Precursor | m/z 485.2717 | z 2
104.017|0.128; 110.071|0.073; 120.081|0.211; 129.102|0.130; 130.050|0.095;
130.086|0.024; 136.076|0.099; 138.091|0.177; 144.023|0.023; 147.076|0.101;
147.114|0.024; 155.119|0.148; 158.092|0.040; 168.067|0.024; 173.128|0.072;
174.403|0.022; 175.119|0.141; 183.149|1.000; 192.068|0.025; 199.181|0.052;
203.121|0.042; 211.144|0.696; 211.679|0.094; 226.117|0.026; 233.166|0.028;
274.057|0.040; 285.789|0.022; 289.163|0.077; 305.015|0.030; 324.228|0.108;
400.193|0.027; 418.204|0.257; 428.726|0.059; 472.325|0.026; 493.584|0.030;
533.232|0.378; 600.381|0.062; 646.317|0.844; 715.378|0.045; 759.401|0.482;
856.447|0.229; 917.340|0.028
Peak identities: 175.119: y1, 289.163: y3, 418.204: y4, 533.232: y5, 646.317: y6, 759.401: y7, 856.447: y8, 428.726: y8^2+, 211.144: b2, 324.228: b3, 158.092: y1-NH3, 400.193: y4-H2O, 183.149: a2
Sequences that fit:
1. LPIIDEGGR: 99%
Mods: none; Elemental formula: C42H72N12O14; Calculated mass: 968.5291 Da; Mass error: -0.3 ppm; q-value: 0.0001; Source protein: Putative sigma L-dependent transcriptional regulator YqiR (yqiR, P54529); Position in protein: 199-207; Species: Bacillus subtilis; Measured neutral mass: 968.529 Da; Residues whose order the peaks leave open: none

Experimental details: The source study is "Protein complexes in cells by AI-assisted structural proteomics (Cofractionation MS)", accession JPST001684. The material is from Bacillus subtilis subsp. subtilis str. 168. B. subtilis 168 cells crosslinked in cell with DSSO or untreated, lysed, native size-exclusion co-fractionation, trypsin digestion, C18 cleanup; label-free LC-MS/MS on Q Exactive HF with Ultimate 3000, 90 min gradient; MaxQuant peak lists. Enzyme used for proteolysis: trypsin.